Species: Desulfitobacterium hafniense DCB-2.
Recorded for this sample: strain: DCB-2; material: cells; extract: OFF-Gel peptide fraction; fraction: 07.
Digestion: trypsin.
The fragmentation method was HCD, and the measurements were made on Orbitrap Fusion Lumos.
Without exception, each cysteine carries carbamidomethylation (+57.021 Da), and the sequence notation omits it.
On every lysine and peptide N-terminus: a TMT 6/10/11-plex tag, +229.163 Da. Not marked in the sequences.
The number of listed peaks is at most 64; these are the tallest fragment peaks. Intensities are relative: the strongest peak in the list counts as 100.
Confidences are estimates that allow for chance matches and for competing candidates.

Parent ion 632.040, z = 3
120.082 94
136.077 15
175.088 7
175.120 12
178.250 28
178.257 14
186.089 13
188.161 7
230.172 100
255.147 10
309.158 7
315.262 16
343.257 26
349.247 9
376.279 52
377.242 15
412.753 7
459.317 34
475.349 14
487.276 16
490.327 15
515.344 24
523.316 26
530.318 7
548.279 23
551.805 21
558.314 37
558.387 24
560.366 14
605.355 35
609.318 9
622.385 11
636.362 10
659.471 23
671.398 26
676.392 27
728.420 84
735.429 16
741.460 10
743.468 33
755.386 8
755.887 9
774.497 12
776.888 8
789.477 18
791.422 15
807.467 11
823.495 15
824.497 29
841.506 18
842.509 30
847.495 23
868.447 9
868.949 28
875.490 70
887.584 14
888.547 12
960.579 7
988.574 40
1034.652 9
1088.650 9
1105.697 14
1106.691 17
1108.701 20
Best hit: EQAIGFLVGQVM(ox)K
Assignment confidence: confident
Not ruled out: n/a
Elemental formula: C80[13C]8H146N18[15N]2O23S
Backbone bonds with an ion: 10 of 12
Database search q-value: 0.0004
From protein: Aspartyl/glutamyl-tRNA(Asn/Gln) amidotransferase subunit B (gatB, B8FXM2)
Location: 447-459
Species: Desulfitobacterium hafniense
Order not fixed by the main ion series: E1-Q2, G9-Q10
Interpreted peaks: {"120.082": "immonium F", "230.172": "intact tag", "376.279": "y1", "459.317": "y2-CH4SO", "487.276": "b2", "523.316": "y2", "530.318": "a3", "558.314": "b3", "558.387": "y3-CH4SO", "605.355": "y3-NH3", "622.385": "y3", "671.398": "b4", "728.420": "b5", "743.468": "y5-CH4SO", "807.467": "y5", "847.495": "a6", "875.490": "b6", "960.579": "a7", "988.574": "b7"}
Another precursor seems to contribute: FIDALVK, 2+, precursor 632.41. Ions: y2 475.349, b2 490.327, y4 659.471, b4 676.392, y5 774.497, b5 789.477, y6 887.584, b6 888.547